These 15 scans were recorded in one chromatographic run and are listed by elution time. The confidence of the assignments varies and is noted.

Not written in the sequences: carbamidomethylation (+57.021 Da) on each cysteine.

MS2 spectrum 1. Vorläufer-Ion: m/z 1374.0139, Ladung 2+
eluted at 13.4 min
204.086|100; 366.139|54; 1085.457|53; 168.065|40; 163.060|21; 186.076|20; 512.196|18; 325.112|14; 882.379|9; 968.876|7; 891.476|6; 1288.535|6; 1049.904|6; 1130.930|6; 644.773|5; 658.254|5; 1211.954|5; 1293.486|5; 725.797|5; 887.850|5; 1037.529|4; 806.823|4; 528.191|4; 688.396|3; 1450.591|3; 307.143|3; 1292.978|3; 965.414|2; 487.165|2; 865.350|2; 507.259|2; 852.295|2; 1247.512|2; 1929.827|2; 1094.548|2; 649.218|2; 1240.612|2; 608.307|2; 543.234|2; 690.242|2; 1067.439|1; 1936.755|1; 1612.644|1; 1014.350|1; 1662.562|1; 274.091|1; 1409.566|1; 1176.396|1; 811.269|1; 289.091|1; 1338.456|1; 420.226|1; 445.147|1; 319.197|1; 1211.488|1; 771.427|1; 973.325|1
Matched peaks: 307.143 y(2) +CK; 420.226 y(3) +L; 507.259 y(4) +S; 608.307 y(5) +T; 445.147 b(4)-H2O; 168.065 oxonium HexNAc-2H2O; 186.076 oxonium HexNAc-H2O; 204.086 oxonium HexNAc; 366.139 oxonium HexHexNAc; 528.191 oxonium Hex2HexNAc; 543.234 Y1^2+; 644.773 Y2^2+; 725.797 Y3^2+; 806.823 Y4^2+; 882.379 Y0; 887.850 Y5^2+; 1085.457 Y1; 1288.535 Y2; 1450.591 Y3; 1612.644 Y4
Likeliest peptide: CNTSLCK plus an N-glycan near 1865 Da; its composition is open (highly likely)
Neutral mass: 2746.013 Da

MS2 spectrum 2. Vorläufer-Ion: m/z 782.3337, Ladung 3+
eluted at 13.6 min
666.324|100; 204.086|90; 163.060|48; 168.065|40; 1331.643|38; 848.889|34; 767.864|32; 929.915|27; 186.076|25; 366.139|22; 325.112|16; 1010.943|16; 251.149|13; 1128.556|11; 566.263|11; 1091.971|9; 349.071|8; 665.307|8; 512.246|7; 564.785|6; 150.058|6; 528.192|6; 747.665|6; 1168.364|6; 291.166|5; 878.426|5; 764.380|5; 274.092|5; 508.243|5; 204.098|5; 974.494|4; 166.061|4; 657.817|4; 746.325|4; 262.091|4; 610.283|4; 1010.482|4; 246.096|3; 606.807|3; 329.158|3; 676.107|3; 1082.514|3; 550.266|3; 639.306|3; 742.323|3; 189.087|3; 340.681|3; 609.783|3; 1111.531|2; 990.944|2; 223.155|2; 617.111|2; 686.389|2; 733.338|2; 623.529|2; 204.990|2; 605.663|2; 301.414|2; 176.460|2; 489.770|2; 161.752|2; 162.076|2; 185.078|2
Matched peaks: 291.166 y(3) +SGK; 665.307 y(7); 764.380 y(8) +V; 878.426 y(9) +N; 508.243 y(10)^2+ +H; 251.149 b(2) +IH; 223.155 a(2); 168.065 oxonium HexNAc-2H2O; 186.076 oxonium HexNAc-H2O; 204.086 oxonium HexNAc; 366.139 oxonium HexHexNAc; 512.246 Y2^3+; 528.192 oxonium Hex2HexNAc; 564.785 Y0^2+; 566.263 Y3^3+; 666.324 Y1^2+; 767.864 Y2^2+; 848.889 Y3^2+; 929.915 Y4^2+; 1010.943 Y5^2+; 1128.556 Y0; 1331.643 Y1
Likeliest peptide: IHN[Glycan:HexNAc2Hex5]VTASDSGK (highly likely)
Bonds covered: 5 of 10
Neutral mass: 2343.979 Da

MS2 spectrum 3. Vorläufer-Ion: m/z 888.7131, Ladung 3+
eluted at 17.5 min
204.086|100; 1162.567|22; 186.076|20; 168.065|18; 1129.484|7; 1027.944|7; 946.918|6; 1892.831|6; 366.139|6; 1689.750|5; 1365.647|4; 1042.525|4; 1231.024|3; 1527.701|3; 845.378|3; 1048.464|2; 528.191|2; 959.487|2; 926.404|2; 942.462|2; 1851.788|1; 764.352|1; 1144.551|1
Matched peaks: nothing assigned
Likeliest peptide: none found
Neutral mass: 2663.117 Da

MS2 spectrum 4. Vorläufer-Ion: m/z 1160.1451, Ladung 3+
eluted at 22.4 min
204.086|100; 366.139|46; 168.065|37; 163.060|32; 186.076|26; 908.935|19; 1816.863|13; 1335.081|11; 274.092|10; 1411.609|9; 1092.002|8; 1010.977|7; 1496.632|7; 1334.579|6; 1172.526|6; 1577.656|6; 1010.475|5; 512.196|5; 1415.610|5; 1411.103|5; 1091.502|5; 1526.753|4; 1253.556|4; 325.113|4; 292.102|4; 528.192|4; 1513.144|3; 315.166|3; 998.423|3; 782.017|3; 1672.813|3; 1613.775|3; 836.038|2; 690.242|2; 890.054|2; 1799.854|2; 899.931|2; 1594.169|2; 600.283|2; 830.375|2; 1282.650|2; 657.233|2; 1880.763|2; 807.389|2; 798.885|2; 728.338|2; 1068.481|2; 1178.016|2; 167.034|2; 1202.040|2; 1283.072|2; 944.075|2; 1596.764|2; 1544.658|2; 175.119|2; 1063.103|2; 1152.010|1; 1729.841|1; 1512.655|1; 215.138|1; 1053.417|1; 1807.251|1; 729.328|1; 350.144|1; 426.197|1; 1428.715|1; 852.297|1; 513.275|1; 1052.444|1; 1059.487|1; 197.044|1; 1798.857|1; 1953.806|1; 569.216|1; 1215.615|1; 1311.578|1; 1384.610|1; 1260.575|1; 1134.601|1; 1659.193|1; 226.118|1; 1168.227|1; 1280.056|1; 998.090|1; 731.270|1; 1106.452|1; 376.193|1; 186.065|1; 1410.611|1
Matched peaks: 175.119 y(1) +R; 376.193 y(3) +NS; 600.283 y(5) +SH; 729.328 y(6) +E; 830.375 y(7) +T; 426.197 b(4)-H2O; 215.138 a(2); 168.065 oxonium HexNAc-2H2O; 186.076 oxonium HexNAc-H2O; 204.086 oxonium HexNAc; 366.139 oxonium HexHexNAc; 528.192 oxonium Hex2HexNAc; 782.017 Y4^3+; 807.389 Y0^2+; 836.038 Y5^3+; 908.935 Y1^2+; 1010.475 Y2^2+; 1091.502 Y3^2+; 1172.526 Y4^2+; 1253.556 Y5^2+; 1613.775 Y0; 1816.863 Y1; 315.166 internal INS; 1010.977 Y2^2+ 13C; 1092.002 Y3^2+ 13C
Likeliest peptide: EINSLNLTESHNSR carrying about 1865 Da of N-glycan of unsettled composition (highly likely)
Neutral mass: 3477.413 Da

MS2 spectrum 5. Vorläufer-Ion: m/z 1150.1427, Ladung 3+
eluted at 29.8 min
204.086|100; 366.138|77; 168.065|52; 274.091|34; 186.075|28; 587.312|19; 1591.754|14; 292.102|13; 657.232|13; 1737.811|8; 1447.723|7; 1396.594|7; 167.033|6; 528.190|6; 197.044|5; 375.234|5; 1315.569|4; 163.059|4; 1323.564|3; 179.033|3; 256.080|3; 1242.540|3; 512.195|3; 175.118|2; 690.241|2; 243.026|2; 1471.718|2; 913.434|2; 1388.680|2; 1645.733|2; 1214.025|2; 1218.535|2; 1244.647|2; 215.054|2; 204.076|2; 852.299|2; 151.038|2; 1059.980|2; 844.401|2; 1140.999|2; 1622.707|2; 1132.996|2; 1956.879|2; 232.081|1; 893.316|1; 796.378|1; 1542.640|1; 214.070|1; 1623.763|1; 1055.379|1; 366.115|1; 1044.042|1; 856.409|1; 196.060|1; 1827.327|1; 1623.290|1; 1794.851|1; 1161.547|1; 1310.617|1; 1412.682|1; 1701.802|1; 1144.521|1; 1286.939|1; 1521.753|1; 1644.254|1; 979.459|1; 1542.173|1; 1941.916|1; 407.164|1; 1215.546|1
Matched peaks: 175.118 y(1) +R; 375.234 y(3) +SI; 587.312 y(5) +PD; 856.409 y(8) +PGD; 913.434 y(9) +G; 1161.547 y(11) +FT; 1144.521 y(11)-NH3; 168.065 oxonium HexNAc-2H2O; 186.075 oxonium HexNAc-H2O; 204.086 oxonium HexNAc; 274.091 oxonium NeuAc-H2O; 292.102 oxonium NeuAc; 366.138 oxonium HexHexNAc; 512.195 oxonium HexHexNAcFuc; 528.190 oxonium Hex2HexNAc; 657.232 oxonium HexHexNAcNeuAc; 796.378 Y1^2+; 1059.980 Y4^2+; 1140.999 Y5^2+; 1388.680 Y0; 1591.754 Y1; 1737.811 Y1+Fuc; 1956.879 Y3
Likeliest peptide: LN[Glycan:HexNAc4Hex5Fuc1NeuAc1]FTGPGDPDSIR (highly likely)
Bonds covered: 6 of 12
Neutral mass: 3447.406 Da

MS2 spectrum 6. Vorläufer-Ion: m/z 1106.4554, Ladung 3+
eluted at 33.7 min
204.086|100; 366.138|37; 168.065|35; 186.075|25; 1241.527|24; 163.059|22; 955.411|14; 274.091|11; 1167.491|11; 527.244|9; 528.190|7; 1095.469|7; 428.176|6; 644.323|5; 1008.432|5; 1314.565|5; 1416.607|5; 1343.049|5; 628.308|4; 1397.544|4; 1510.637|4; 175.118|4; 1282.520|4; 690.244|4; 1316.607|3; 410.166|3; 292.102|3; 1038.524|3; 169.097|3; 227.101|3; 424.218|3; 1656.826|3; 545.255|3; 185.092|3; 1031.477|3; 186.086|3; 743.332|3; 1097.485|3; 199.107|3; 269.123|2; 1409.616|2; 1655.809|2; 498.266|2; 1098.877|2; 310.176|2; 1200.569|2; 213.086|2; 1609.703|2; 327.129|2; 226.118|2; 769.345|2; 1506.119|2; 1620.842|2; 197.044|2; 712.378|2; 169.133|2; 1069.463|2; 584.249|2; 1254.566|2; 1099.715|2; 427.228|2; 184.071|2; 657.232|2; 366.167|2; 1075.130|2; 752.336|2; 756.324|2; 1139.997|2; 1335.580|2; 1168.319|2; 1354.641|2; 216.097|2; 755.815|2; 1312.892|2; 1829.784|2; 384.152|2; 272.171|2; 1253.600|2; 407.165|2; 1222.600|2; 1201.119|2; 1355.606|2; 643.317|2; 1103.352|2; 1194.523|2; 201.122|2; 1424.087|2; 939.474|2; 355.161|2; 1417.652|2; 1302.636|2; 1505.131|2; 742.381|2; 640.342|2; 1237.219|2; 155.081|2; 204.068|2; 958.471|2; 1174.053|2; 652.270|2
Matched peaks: 310.176 y(2) +YK; 424.218 y(3) +N; 628.308 y(5) +GF; 743.332 y(6) +D; 955.411 y(8) +PD; 1167.491 y(10) +PD; 584.249 y(10)^2+; 1282.520 y(11) +D; 1397.544 y(12) +D; 1510.637 y(13) +L; 755.815 y(13)^2+; 1609.703 y(14) +V; 1829.784 y(16) +GY; 186.086 b(2) +NA; 769.345 b(7); 269.123 b(3)-H2O; 652.270 b(6)-H2O; 1095.469 b(10)-NH3; 168.065 oxonium HexNAc-2H2O; 186.075 oxonium HexNAc-H2O; 204.086 oxonium HexNAc; 366.138 oxonium HexHexNAc; 528.190 oxonium Hex2HexNAc; 1139.997 Y0^2+; 1241.527 Y1^2+; 1314.565 Y1+Fuc^2+; 1343.049 Y2^2+; 1424.087 Y3^2+; 1505.131 Y4^2+; 185.092 internal DP-CO; 213.086 internal DP; 384.152 internal YGY; 756.324 y(13)^2+ 13C
Likeliest peptide: NATYGYVLDDPDPDDGFNYK carrying about 1038 Da of N-glycan of unsettled composition (highly likely)
Neutral mass: 3316.344 Da

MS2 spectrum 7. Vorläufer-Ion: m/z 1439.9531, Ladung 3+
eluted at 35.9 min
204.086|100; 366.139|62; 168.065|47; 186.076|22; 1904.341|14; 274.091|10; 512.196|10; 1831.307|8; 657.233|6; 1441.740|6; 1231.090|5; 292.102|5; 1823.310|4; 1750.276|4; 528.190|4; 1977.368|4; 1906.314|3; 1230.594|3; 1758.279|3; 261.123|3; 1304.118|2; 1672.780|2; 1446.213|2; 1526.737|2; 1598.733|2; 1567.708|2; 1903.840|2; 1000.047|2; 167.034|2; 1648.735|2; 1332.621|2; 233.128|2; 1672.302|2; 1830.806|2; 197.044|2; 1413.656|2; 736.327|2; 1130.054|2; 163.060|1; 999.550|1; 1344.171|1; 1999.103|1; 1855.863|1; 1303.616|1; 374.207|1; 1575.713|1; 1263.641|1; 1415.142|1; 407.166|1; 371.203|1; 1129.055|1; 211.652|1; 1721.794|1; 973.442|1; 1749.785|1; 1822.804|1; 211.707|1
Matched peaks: nothing assigned
Likeliest peptide: no confident match
Neutral mass: 4316.837 Da

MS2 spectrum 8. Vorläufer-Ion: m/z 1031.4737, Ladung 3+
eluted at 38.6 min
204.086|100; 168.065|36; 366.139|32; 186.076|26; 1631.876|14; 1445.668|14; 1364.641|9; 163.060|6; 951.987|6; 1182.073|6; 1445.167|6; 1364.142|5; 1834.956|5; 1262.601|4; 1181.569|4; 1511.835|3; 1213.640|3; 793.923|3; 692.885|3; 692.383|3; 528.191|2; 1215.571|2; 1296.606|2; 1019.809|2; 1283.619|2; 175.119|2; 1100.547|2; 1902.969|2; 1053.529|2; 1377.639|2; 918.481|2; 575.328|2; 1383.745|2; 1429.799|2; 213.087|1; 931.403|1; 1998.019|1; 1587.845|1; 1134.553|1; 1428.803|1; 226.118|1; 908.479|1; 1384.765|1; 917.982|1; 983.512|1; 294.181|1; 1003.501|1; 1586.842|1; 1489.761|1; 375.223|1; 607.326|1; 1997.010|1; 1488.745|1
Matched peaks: nothing assigned
Likeliest peptide: none found
Neutral mass: 3091.399 Da

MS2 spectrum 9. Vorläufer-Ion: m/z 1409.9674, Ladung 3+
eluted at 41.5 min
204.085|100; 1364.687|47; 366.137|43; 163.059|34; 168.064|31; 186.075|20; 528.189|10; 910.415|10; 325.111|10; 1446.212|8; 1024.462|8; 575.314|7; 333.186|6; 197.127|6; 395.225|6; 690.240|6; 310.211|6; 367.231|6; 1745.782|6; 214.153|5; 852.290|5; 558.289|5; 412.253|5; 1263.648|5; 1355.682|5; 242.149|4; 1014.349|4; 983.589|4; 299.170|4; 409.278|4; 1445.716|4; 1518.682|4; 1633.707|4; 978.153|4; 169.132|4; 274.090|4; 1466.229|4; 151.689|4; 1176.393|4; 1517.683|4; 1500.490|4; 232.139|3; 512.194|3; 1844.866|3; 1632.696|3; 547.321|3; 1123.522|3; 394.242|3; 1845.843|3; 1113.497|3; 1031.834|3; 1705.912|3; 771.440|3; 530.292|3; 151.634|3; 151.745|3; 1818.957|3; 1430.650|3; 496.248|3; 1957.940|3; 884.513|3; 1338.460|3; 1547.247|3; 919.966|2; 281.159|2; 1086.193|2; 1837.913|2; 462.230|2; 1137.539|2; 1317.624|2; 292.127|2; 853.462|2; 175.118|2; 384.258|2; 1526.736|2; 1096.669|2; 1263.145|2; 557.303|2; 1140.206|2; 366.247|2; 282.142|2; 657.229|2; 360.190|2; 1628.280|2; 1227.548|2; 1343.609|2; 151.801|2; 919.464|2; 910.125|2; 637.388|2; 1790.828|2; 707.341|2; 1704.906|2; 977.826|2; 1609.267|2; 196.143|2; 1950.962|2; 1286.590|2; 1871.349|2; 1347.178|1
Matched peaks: 175.118 y(1) +R; 232.139 y(2) +G; 333.186 y(3) +T; 496.248 y(4) +Y; 707.341 y(6) +PN; 1950.962 y(18); 242.149 b(2) +QI; 299.170 b(3) +G; 412.253 b(4) +L; 575.314 b(5) +Y; 771.440 b(7) +PV; 884.513 b(8) +L; 983.589 b(9) +V; 1096.669 b(10) +I; 1704.906 b(16); 1818.957 b(17) +N; 281.159 b(3)-H2O; 282.142 b(3)-NH3; 394.242 b(4)-H2O; 395.225 b(4)-NH3; 557.303 b(5)-H2O; 558.289 b(5)-NH3; 214.153 a(2); 384.258 a(4); 547.321 a(5); 168.064 oxonium HexNAc-2H2O; 186.075 oxonium HexNAc-H2O; 204.085 oxonium HexNAc; 366.137 oxonium HexHexNAc; 528.189 oxonium Hex2HexNAc; 910.125 Y1^3+; 977.826 Y2^3+; 1031.834 Y3^3+; 1263.145 Y0^2+; 1364.687 Y1^2+; 1466.229 Y2^2+; 1547.247 Y3^2+; 1628.280 Y4^2+; 169.132 internal PV-CO; 197.127 internal PV; 310.211 internal PVL; 360.190 internal YPV; 409.278 internal PVLV; 637.388 internal PVLVID; 978.153 Y2^3+ 13C; 1263.648 Y0^2+ 13C; 1705.912 b(16) 13C
Likeliest peptide: QIGLYPVLVIDSSGYVNPNYTGR carrying about 1703 Da of N-glycan of unsettled composition (highly likely)
Neutral mass: 4226.880 Da

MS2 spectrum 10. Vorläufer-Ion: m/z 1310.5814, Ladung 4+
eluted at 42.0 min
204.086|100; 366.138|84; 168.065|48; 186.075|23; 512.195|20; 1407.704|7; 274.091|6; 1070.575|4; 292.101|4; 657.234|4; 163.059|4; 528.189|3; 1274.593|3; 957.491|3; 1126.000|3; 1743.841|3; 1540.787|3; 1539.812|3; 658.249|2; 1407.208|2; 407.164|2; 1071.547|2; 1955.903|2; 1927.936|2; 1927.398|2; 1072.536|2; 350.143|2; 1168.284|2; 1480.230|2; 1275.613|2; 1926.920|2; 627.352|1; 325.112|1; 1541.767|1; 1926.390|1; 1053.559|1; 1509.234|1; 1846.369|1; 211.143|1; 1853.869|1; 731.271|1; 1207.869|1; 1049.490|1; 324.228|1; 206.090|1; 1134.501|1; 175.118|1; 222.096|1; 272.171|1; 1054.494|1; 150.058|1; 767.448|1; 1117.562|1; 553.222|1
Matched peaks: nothing assigned
Likeliest peptide: unidentified
Neutral mass: 5238.296 Da

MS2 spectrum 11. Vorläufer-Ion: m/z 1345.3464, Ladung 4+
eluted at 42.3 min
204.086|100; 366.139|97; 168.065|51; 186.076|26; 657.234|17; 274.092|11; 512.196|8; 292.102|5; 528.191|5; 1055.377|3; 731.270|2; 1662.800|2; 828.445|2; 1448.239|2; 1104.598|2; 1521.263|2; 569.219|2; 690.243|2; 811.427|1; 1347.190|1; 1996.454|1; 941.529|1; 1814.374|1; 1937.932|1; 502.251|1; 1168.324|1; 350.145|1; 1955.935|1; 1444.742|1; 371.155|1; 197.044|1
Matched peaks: 502.251 b(5); 828.445 b(8) +LNV; 941.529 b(9) +L; 1104.598 b(10) +Y; 1444.742 b(14); 371.155 b(4)-H2O; 811.427 b(8)-NH3; 168.065 oxonium HexNAc-2H2O; 186.076 oxonium HexNAc-H2O; 204.086 oxonium HexNAc; 366.139 oxonium HexHexNAc; 512.196 oxonium HexHexNAcFuc; 528.191 oxonium Hex2HexNAc; 1448.239 Y1^2+; 1521.263 Y1+Fuc^2+
Likeliest peptide: SDSVILNVLYGPDAPTISPLNTSYR plus an N-glycan near 2686 Da; its composition is open (highly likely)
Neutral mass: 5377.356 Da

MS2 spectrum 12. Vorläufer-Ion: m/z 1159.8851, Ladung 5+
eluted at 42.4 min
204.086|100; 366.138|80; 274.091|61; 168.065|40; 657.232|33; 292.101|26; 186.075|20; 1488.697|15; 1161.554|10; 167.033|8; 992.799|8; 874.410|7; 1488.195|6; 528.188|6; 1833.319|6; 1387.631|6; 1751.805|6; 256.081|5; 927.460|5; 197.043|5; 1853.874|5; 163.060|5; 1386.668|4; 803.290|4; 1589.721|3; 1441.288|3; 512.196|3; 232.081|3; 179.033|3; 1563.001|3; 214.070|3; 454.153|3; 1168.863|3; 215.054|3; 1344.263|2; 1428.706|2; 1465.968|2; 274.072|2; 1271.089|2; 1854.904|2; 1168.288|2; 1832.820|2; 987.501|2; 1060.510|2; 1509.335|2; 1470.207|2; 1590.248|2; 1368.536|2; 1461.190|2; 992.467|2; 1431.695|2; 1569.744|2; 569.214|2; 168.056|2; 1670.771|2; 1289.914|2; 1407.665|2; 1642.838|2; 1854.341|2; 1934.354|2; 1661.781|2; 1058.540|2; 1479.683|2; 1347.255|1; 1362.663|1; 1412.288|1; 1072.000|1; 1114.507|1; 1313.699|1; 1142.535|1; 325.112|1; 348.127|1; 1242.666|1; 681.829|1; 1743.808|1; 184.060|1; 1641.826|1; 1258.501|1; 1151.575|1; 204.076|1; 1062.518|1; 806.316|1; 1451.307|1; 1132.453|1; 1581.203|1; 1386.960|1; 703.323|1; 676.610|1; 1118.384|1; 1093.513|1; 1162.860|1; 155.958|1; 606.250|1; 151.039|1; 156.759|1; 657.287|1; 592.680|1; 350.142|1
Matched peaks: 874.410 y(8); 987.501 y(9) +L; 1058.540 y(10) +A; 1242.666 y(12) +AL; 1313.699 y(13) +A; 1428.706 y(14) +D; 1641.826 y(16) +NV; 927.460 y(18)^2+ +PD; 806.316 b(8); 1271.089 b(25)^2+; 1093.513 b(22)-H2O^2+; 168.065 oxonium HexNAc-2H2O; 186.075 oxonium HexNAc-H2O; 204.086 oxonium HexNAc; 274.091 oxonium NeuAc-H2O; 292.101 oxonium NeuAc; 366.138 oxonium HexHexNAc; 528.188 oxonium Hex2HexNAc; 657.232 oxonium HexHexNAcNeuAc; 992.467 Y1^3+; 1386.668 Y0^2+; 1488.195 Y1^2+; 1589.721 Y2^2+; 1670.771 Y3^2+; 1751.805 Y4^2+; 1832.820 Y5^2+; 1488.697 Y1^2+ 13C; 1642.838 y(16) 13C; 1833.319 Y5^2+ 13C
Likeliest peptide: NISDGFDGIPDNVDAALALPAHSYSGR carrying about 3023 Da of N-glycan of unsettled composition (highly likely)
Neutral mass: 5794.389 Da

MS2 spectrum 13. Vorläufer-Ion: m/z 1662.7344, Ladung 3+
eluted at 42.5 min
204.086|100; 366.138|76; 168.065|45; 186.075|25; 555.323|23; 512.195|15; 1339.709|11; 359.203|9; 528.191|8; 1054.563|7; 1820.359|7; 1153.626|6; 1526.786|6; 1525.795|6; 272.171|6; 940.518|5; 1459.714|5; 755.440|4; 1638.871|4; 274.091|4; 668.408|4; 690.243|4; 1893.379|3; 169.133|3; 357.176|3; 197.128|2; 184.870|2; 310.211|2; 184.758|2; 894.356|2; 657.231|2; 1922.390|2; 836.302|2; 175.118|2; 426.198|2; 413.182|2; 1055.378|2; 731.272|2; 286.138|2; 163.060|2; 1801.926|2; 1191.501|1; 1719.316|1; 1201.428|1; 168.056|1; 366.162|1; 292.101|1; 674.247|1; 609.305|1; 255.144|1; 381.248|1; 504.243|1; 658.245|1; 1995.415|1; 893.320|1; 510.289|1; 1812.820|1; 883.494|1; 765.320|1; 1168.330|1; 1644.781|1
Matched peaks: 175.118 y(1) +R; 272.171 y(2) +P; 359.203 y(3) +S; 555.323 y(5) +PV; 668.408 y(6) +L; 755.440 y(7) +S; 883.494 y(8) +Q; 940.518 y(9) +G; 1054.563 y(10) +N; 1153.626 y(11) +V; 1339.709 y(12) +W; 1525.795 y(13) +W; 1638.871 y(14) +L; 1801.926 y(15) +Y; 286.138 b(3) +DAV; 357.176 b(4) +A; 504.243 b(5) +F; 765.320 b(7) +TC; 894.356 b(8) +E; 1191.501 b(11) +PEA; 255.144 y(2)-NH3; 168.065 oxonium HexNAc-2H2O; 186.075 oxonium HexNAc-H2O; 204.086 oxonium HexNAc; 366.138 oxonium HexHexNAc; 512.195 oxonium HexHexNAcFuc; 528.191 oxonium Hex2HexNAc; 1820.359 Y1^2+; 1893.379 Y1+Fuc^2+; 169.133 internal PV-CO; 197.128 internal PV; 310.211 internal LPV; 366.162 internal TTY; 426.198 internal PEAQ; 1526.786 y(13) 13C
Likeliest peptide: DAVAFTCEPEAQNTTYLWWVNGQSLPVSPR carrying about 1550 Da of N-glycan of unsettled composition (highly likely)
Neutral mass: 4985.181 Da

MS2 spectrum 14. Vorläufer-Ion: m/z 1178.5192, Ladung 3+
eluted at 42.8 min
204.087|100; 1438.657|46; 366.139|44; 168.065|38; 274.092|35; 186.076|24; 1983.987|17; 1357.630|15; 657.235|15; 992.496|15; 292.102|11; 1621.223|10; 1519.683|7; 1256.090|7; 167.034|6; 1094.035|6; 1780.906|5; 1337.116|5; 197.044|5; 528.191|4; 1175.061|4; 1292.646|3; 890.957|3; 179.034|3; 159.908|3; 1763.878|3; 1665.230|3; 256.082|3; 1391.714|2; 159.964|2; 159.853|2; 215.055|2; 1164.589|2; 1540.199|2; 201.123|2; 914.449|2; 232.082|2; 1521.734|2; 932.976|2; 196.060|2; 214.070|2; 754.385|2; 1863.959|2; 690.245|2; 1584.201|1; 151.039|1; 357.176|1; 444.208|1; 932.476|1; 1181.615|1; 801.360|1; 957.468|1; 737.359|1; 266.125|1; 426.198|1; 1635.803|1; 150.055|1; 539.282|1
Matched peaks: 754.385 y(6); 357.176 b(3) +DLQ; 444.208 b(4) +S; 801.360 b(7) +LED; 914.449 b(8) +I; 1164.589 b(10) +LH; 1292.646 b(11) +Q; 1391.714 b(12) +V; 737.359 y(6)-NH3; 426.198 b(4)-H2O; 539.282 b(5)-H2O; 201.123 a(2); 168.065 oxonium HexNAc-2H2O; 186.076 oxonium HexNAc-H2O; 204.087 oxonium HexNAc; 274.092 oxonium NeuAc-H2O; 292.102 oxonium NeuAc; 366.139 oxonium HexHexNAc; 528.191 oxonium Hex2HexNAc; 657.235 oxonium HexHexNAcNeuAc; 890.957 Y0^2+; 992.496 Y1^2+; 1094.035 Y2^2+; 1175.061 Y3^2+; 1256.090 Y4^2+; 1337.116 Y5^2+; 1780.906 Y0; 1983.987 Y1; 266.125 internal HQ
Likeliest peptide: DLQSLEDILHQVEN[Glycan:HexNAc4Hex4NeuAc1]K selected as M+1 (highly likely)
Bonds covered: 8 of 14
Neutral mass: 3532.536 Da (M+1 peak)

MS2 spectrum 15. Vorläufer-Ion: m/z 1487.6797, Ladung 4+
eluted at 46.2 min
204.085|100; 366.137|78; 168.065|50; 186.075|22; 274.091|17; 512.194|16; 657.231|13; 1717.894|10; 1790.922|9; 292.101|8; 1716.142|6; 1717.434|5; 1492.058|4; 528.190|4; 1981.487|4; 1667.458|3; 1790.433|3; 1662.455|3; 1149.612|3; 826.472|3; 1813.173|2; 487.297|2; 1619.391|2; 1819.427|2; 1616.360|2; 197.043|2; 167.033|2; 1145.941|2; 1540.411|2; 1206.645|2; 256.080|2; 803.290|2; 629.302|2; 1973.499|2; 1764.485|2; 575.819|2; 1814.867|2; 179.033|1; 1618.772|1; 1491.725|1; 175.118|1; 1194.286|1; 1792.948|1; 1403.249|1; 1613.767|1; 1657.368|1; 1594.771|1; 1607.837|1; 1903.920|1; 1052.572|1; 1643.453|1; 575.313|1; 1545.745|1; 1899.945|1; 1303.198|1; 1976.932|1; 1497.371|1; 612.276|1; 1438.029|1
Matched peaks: 175.118 y(1) +R; 487.297 y(5); 826.472 y(8) +PIE; 1052.572 y(10) +PE; 1149.612 y(11) +P; 575.313 y(11)^2+; 1206.645 y(12) +G; 629.302 b(6); 612.276 b(6)-NH3; 168.065 oxonium HexNAc-2H2O; 186.075 oxonium HexNAc-H2O; 204.085 oxonium HexNAc; 274.091 oxonium NeuAc-H2O; 292.101 oxonium NeuAc; 366.137 oxonium HexHexNAc; 512.194 oxonium HexHexNAcFuc; 528.190 oxonium Hex2HexNAc; 657.231 oxonium HexHexNAcNeuAc; 1790.433 Y1+Fuc^2+; 1899.945 Y3^2+; 575.819 y(11)^2+ 13C; 1790.922 Y1+Fuc^2+ 13C
Likeliest peptide: TAGWNVPIGTLRPFLN[Glycan:HexNAc5Hex6Fuc1NeuAc2]WTGPPEPIEAAVAR selected as M+1 (highly likely)
Bonds covered: 7 of 29
Neutral mass: 5946.690 Da (M+1 peak)

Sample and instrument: Digestion enzyme: trypsin. Fragmentation | HCD.